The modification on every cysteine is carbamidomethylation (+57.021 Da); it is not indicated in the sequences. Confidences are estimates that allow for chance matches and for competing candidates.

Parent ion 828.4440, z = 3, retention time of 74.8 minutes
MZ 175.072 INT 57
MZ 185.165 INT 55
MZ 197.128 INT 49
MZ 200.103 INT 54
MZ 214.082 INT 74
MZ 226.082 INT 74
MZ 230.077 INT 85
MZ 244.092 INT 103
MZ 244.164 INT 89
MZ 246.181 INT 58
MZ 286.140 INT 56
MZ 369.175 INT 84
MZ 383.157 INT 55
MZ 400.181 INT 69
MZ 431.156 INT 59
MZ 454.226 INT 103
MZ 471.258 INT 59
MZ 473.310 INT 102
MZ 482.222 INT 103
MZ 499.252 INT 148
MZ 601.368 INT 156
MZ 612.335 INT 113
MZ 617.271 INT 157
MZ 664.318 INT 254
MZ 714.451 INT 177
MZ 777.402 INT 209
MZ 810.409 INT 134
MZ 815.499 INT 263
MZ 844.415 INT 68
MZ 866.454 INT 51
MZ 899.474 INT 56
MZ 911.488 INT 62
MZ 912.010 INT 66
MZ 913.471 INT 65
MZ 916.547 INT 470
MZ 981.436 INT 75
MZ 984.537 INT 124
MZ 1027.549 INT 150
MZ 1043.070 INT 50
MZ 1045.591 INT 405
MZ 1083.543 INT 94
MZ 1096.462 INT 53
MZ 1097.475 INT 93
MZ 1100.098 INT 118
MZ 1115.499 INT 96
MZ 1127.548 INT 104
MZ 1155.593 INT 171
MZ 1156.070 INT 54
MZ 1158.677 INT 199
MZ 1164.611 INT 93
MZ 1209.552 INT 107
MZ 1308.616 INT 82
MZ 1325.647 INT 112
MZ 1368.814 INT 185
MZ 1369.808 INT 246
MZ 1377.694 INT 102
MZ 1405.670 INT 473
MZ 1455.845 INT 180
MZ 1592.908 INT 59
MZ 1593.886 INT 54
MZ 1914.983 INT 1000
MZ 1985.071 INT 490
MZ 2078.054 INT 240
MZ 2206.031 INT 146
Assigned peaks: 246.181 is y2 | 473.310 is y4 | 601.368 is y5 | 714.451 is y6 | 815.499 is y7 | 916.547 is y8 | 1045.591 is y9 | 1158.677 is y10 | 1368.814 is y12 | 1455.845 is y13 | 1592.908 is y14 | 1985.071 is y17 | 286.140 is b3 | 400.181 is b4 | 499.252 is b5 | 1325.647 is b12 | 383.157 is b4-NH3 | 482.222 is b5-NH3 | 1308.616 is b12-NH3 | 471.258 is a5 | 226.082 is int. EN-H2O | 244.092 is int. EN | 1369.808 is y12 isotope
Peptide candidates:
1) GVENVYTQHSPLLETTLQNLVK (near certain, 99%)
Modifications: none
Chemical formula: C110H179N29O36
Calculated mass: 2482.3068 Da
Precursor error: +1.4 ppm
Matched intensity: 42%
Backbone bonds with an ion: 14 of 21
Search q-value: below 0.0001
Taxon: Sordaria macrospora
Residues whose order the peaks leave open: G1-E3, Y6-Q8, P11-L12, N19-L20, V21-K22

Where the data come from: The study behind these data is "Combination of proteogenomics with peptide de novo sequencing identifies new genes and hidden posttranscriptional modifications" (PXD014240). Species: Sordaria macrospora. Sample conditions: strain: R19027 (wild type); genotype: wild type; genome: PRJNA391581; material: mycelium; time: 7 days; medium: BMM liquid medium; method: trypsin digestion, pH 8. Enzymatic digestion was performed using trypsin.